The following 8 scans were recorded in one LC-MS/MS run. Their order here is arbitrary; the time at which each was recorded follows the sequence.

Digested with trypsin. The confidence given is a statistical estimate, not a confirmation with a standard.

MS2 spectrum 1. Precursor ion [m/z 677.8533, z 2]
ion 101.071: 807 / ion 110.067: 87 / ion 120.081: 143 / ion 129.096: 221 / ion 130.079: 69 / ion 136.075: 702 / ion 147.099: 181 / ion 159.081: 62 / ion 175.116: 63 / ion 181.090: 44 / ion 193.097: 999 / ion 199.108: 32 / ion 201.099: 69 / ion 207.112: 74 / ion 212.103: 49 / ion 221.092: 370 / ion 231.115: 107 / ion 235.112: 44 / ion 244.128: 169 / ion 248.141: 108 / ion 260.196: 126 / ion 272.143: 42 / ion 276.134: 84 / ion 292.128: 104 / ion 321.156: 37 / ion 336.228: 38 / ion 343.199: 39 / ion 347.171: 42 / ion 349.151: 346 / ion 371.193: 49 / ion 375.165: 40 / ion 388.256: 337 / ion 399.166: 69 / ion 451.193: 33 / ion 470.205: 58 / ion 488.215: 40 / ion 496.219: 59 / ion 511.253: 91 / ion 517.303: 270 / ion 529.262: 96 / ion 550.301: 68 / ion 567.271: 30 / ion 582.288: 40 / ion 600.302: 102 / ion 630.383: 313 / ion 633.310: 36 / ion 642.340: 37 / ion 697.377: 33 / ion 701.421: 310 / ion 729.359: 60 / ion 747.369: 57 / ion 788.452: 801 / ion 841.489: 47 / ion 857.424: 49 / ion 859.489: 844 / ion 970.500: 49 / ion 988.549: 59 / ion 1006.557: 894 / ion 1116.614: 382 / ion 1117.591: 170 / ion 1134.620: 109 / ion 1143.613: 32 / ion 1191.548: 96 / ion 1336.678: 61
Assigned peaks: 260.20: y2 +LK, 388.26: y4 +GA, 517.30: y5 +E, 630.38: y6 +L, 701.42: y7 +A, 788.45: y8 +S, 859.49: y9 +A, 1006.56: y10 +F, 1134.62: y11 +Q, 221.09: b2 +GY, 349.15: b3 +Q, 496.22: b4 +F, 988.55: y10-H2O, 1116.61: y11-H2O, 1117.59: y11-NH3, 193.10: a2, 321.16: a3, 248.14: internal QF-CO, 276.13: internal QF, 292.13: internal YQ, 343.20: internal ASAL, 347.17: internal QFA, 371.19: internal ALEG, 101.07: imm(Q), 120.08: imm(F), 136.08: imm(Y)
Candidate: GYQFASALEGALK (0.99)
RT (min): 51.0

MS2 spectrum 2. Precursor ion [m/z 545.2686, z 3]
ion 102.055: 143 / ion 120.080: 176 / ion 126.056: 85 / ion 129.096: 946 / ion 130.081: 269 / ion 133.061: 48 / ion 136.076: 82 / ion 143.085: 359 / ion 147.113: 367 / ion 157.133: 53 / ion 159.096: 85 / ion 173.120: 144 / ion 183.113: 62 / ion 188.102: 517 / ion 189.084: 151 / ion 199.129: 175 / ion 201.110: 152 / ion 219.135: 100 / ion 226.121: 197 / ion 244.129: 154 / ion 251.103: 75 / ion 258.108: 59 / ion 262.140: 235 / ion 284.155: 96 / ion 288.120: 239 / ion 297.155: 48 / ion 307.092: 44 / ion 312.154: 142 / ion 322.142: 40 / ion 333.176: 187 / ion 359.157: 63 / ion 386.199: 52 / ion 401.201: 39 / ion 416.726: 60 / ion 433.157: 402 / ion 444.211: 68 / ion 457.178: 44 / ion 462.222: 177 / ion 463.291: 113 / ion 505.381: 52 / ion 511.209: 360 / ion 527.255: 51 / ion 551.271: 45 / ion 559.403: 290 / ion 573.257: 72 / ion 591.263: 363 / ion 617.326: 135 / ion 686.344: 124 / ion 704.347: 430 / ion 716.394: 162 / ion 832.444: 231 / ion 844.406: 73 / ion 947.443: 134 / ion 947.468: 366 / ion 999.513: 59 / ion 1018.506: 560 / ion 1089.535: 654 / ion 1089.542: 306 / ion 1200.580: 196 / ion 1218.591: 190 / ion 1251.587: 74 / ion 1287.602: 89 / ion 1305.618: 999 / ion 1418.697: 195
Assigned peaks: 147.11: y1 +K, 262.14: y2 +D, 333.18: y3 +A, 462.22: y4 +E, 591.26: y5 +E, 704.35: y6 +I, 832.44: y7 +K, 416.73: y7^2+, 947.47: y8 +D, 1018.51: y9 +A, 1089.54: y10 +A, 1218.59: y11 +E, 1305.62: y12 +S, 1418.70: y13 +L, 244.13: y2-H2O, 444.21: y4-H2O, 573.26: y5-H2O, 686.34: y6-H2O, 1200.58: y11-H2O, 1287.60: y12-H2O, 312.15: b3-NH3, 188.10: a2, 258.11: internal AAD, 288.12: internal SEA, 359.16: internal SEAA, 401.20: internal LSEA, 102.06: imm(E)
Candidate: NTLSEAADKIEEADK (0.99)
RT (min): 26.1

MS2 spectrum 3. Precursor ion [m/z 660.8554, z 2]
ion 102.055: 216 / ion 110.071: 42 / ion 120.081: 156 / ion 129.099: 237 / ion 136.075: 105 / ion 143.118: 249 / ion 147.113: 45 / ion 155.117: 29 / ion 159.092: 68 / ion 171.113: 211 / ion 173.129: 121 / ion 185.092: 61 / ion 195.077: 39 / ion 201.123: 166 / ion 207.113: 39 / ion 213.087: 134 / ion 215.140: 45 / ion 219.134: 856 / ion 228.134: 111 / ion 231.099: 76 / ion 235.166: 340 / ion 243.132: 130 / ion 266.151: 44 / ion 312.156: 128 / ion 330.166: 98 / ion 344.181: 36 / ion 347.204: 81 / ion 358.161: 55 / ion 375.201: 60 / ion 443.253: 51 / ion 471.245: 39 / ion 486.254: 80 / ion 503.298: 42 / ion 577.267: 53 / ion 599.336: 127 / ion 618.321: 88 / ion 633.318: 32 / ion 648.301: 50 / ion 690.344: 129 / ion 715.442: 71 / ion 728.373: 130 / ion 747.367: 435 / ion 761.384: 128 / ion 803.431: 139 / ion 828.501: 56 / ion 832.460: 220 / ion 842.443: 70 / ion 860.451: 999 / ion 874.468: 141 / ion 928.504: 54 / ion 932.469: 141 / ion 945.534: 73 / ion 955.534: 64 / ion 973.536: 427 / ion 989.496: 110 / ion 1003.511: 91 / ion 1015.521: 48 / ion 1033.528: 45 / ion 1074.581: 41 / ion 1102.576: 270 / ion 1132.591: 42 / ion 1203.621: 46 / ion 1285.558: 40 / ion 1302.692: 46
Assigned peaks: 219.13: y2 +TV, 171.11: b2 +VA, 228.13: b3 +G, 375.20: b4 +F, 503.30: b5 +K, 618.32: b6 +D, 747.37: b7 +E, 860.45: b8 +I, 973.54: b9 +L, 1102.58: b10 +E, 1203.62: b11 +T, 201.12: y2-H2O, 330.17: y3-H2O, 443.25: y4-H2O, 928.50: y8-H2O, 1132.59: y10-H2O, 842.44: b8-H2O, 143.12: a2, 832.46: a8, 945.53: a9, 1074.58: a10, 213.09: internal ET-H2O, 215.14: internal EI-CO, 231.10: internal ET, 243.13: internal EI, 344.18: internal LET, 358.16: internal DEI, 471.25: internal DEIL, 486.25: internal KDEI, 102.06: imm(E), 120.08: imm(F)
Candidate: VAGFKDEILETV (0.99)
RT (min): 47.9

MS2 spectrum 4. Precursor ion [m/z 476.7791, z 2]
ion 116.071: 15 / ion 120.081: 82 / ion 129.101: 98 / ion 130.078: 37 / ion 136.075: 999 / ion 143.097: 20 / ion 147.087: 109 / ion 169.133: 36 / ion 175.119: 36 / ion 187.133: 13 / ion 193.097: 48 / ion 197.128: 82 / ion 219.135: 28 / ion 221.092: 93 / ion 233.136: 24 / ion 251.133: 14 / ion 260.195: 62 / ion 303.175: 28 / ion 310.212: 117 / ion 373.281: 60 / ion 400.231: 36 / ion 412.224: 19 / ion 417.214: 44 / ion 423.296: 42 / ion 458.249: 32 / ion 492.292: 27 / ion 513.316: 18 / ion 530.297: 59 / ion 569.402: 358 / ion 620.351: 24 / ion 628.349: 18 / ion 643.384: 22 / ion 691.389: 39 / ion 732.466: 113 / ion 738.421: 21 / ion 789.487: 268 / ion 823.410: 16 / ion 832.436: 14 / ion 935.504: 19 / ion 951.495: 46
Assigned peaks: 260.20: y2 +IK, 373.28: y3 +I, 569.40: y5 +PV, 732.47: y6 +Y, 789.49: y7 +G, 221.09: b2 +YG, 129.10: y1-H2O, 193.10: a2, 169.13: internal PV-CO, 197.13: internal PV, 310.21: internal PVI, 417.21: internal GYPV, 423.30: internal PVII, 136.08: imm(Y)
Candidate: YGYPVIIK (0.99)
RT (min): 31.7

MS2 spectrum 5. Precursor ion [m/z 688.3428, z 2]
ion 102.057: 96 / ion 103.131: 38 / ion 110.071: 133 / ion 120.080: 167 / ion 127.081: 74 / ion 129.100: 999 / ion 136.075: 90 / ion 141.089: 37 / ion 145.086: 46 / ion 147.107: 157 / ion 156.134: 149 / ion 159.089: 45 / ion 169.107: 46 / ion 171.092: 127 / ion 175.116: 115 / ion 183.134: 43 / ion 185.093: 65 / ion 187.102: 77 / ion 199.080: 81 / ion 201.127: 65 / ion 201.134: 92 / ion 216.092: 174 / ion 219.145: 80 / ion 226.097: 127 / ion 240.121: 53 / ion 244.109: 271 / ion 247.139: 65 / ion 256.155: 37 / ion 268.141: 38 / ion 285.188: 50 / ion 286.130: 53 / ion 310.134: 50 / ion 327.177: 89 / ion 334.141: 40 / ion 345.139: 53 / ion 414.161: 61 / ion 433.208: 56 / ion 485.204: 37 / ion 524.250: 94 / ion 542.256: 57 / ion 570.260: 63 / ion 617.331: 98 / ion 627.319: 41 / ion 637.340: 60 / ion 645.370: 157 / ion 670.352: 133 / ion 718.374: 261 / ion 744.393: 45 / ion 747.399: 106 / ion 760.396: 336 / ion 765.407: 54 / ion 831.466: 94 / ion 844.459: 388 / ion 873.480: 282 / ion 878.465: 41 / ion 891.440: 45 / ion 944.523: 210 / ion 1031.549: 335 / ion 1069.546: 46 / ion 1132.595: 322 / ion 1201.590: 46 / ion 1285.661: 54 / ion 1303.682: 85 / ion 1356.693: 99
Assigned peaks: 175.12: y1 +R, 645.37: y6, 760.40: y7 +D, 873.48: y8 +I, 944.52: y9 +A, 1031.55: y10 +S, 1132.60: y11 +T, 345.14: b3 +NET, 414.16: b4-H2O, 485.20: b5-H2O, 102.06: imm(E)
Candidate: NETSAIDTNIAAR (0.99)
RT (min): 13.8

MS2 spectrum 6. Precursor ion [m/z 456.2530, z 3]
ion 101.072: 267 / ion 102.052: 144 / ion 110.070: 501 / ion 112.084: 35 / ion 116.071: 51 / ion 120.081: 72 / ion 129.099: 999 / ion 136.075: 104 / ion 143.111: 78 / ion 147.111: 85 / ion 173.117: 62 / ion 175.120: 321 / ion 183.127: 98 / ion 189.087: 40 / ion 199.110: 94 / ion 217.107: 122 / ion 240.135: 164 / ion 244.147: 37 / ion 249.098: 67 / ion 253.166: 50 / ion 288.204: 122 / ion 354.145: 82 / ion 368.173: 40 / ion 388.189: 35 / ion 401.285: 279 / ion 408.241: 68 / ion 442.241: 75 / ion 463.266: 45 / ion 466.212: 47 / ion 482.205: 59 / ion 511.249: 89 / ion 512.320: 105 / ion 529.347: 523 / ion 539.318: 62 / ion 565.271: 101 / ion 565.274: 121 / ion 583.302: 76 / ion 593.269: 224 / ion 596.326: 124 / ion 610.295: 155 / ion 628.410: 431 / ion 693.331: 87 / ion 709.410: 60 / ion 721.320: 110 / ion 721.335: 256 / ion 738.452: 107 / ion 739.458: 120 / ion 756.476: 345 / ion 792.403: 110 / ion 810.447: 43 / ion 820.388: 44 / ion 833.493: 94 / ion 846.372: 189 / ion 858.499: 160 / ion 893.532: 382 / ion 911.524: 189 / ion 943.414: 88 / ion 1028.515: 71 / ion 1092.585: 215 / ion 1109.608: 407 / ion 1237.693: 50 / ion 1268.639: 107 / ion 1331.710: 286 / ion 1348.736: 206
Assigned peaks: 175.12: y1 +R, 288.20: y2 +I, 401.29: y3 +L, 529.35: y4 +Q, 628.41: y5 +V, 756.48: y6 +Q, 893.53: y7 +H, 1109.61: y9 +SE, 1237.69: y10 +K, 512.32: y4-NH3, 739.46: y6-NH3, 1092.59: y9-NH3, 240.14: b2-H2O, 593.27: b5-H2O, 721.32: b6-H2O, 820.39: b7-H2O, 101.07: imm(Q), 110.07: imm(H)
Candidate: EKSEHQVQLIR (0.99)
RT (min): 6.0

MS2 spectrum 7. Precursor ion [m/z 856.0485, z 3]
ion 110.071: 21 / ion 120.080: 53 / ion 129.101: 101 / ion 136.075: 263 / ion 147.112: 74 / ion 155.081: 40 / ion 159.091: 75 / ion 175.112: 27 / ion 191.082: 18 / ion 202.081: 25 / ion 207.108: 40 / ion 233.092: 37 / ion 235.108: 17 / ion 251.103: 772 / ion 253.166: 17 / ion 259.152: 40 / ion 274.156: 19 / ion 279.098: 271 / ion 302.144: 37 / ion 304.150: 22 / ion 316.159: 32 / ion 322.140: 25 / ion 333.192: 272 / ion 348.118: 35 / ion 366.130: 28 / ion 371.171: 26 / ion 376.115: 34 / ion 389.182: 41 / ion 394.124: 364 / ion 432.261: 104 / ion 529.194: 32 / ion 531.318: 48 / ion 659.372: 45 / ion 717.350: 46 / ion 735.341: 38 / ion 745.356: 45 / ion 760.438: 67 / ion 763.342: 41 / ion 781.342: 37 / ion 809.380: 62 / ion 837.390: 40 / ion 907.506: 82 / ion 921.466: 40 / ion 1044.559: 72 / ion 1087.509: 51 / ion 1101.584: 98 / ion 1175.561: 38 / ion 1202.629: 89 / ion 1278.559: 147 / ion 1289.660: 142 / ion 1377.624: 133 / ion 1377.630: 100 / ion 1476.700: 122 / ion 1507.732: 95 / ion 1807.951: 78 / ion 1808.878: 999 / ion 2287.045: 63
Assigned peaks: 147.11: y1 +K, 333.19: y2 +W, 432.26: y3 +V, 760.44: y6 +TQV, 907.51: y7 +F, 1044.56: y8 +H, 1101.58: y9 +G, 1202.63: y10 +T, 1289.66: y11 +S, 1507.73: y13 +SM, 1808.88: y16 +PGF, 279.10: b2 +DY, 394.12: b3 +D, 129.10: y1-H2O, 745.36: y13-H2O^2+, 376.12: b3-H2O, 251.10: a2, 366.13: a3, 155.08: internal PG, 202.08: internal SN, 235.11: internal FS, 389.18: internal PGFS, 529.19: internal YDYS, 110.07: imm(H), 120.08: imm(F), 136.08: imm(Y), 159.09: imm(W)
Candidate: DYDYSNPGFSMSTGHFTQVVWK (0.99)
RT (min): 51.7

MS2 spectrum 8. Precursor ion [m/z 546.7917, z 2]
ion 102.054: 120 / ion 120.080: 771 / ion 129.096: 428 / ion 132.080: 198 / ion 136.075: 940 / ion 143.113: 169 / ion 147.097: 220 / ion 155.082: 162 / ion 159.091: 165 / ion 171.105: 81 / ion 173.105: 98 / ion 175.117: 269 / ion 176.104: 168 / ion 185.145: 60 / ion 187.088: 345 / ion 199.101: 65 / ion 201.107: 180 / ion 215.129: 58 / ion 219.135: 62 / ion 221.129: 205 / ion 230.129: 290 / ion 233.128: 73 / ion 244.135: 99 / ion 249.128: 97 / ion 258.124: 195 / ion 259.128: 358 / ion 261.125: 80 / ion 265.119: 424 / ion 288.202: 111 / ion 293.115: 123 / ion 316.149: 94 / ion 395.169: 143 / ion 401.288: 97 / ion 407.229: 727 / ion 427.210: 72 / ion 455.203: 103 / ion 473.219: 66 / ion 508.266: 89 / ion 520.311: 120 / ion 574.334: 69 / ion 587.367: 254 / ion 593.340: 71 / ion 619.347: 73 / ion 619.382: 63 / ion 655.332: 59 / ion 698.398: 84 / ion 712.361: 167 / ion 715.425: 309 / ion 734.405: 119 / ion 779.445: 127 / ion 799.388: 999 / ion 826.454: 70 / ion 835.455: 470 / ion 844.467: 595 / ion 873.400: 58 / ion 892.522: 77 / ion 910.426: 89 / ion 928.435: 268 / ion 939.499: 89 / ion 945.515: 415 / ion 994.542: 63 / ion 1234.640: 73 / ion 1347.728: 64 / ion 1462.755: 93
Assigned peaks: 175.12: y1 +R, 288.20: y2 +L, 401.29: y3 +L, 587.37: y4 +W, 715.43: y5 +Q, 844.47: y6 +E, 945.52: y7 +T, 698.40: y5-NH3, 826.45: y6-H2O, 221.13: a2, 102.05: imm(E), 120.08: imm(F), 159.09: imm(W)
Candidate: FTEQWLLR (0.90)
Likely co-fragmented peptide: YESGFFWR (2+), giving 293.12: b2, 508.27: y3, 655.33: y4, 712.36: y5, 799.39: y6, 928.44: y7
RT (min): 44.0